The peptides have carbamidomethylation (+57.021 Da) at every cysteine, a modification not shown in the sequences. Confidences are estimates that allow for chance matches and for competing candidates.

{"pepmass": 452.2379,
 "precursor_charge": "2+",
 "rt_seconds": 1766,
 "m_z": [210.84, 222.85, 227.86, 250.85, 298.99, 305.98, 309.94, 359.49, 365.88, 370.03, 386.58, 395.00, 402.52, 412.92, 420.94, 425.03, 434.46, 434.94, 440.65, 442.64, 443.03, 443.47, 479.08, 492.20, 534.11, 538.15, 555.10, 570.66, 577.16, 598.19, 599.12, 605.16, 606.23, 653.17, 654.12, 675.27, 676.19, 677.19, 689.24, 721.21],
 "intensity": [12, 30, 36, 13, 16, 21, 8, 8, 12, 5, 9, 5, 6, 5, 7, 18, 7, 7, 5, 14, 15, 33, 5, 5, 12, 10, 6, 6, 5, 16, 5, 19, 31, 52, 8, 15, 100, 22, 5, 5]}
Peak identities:
- 305.98: y2 +MR
- 420.94: y3 +D
- 534.11: y4 +L
- 605.16: y5 +A
- 676.19: y6 +A
- 402.52: y7++ +Q
- 227.86: b2 +VQ
- 298.99: b3 +A
- 370.03: b4 +A
- 598.19: b6 +LD
- 210.84: b2-NH3
- 443.47: prec-H2O++
- 599.12: b6 M+1
- 677.19: y6 M+1
Best hit: VQAALDMR, probability 99%
Modifications: none
Error: -3.5 ppm
Explained intensity: 50%
Cleavages seen: 6 of 7
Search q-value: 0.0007

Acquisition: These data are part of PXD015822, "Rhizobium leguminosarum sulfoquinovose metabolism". The sample material stems from Rhizobium cf. leguminosarum. Recorded for this sample: material: whole cell lysate; treatment: sulfoquinovose. Protein digestion was performed with trypsin. How were the spectra acquired? On LTQ Orbitrap Elite, using CID. Fragment masses are of low resolution, good to about 0.5 m/z.